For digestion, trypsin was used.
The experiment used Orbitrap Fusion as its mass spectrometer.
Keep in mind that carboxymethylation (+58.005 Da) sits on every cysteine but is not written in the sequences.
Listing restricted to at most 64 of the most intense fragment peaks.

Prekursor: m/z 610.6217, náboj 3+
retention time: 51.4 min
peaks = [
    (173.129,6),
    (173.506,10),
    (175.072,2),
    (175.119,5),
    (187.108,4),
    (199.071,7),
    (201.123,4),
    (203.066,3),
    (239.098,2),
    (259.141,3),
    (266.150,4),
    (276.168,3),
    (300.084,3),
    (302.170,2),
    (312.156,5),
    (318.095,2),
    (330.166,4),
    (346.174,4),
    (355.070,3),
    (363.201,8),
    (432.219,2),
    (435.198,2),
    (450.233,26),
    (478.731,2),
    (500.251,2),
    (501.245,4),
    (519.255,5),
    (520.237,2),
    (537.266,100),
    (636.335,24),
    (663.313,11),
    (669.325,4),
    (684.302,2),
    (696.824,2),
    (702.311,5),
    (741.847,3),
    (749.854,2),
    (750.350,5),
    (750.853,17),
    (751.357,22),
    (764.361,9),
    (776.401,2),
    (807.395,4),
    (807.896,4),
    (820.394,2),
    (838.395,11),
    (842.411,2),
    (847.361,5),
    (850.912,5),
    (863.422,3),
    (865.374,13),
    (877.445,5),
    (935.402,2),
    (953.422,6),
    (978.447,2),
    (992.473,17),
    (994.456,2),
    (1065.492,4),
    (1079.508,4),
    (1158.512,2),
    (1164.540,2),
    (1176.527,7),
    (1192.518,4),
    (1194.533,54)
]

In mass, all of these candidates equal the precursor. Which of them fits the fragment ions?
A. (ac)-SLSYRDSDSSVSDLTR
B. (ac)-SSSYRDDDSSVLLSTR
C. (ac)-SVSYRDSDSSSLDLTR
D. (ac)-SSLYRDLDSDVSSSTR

The answer is (ac)-SSLYRDLDSDVSSSTR, option D. Matches among the b and y ions: 7 for A, 5 for B, 4 for C and 19 for D.

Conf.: 99%
Fragment assignments:
175.119	y1
276.168	y2
363.201	y3
450.233	y4
537.266	y5
636.335	y6
751.357	y7
838.395	y8
953.422	y9
669.325	y12^2
750.853	y13^2
807.395	y14^2
850.912	y15^2
330.166	b3
764.361	b6
877.445	b7
992.473	b8
1079.508	b9
1194.533	b10
259.141	y2-NH3
346.174	y3-NH3
432.219	y4-H2O
519.255	y5-H2O
520.237	y5-NH3
741.847	y13-H2O^2
199.071	b2-H2O
312.156	b3-H2O
1176.527	b10-H2O
302.170	a3
173.129	int. SL-CO
175.072	int. SS
187.108	int. VS
201.123	int. SL
203.066	int. DS
300.084	int. DSD-H2O
318.095	int. DSD
435.198	int. YRD
500.251	int. RDLD
807.896	y14^2+i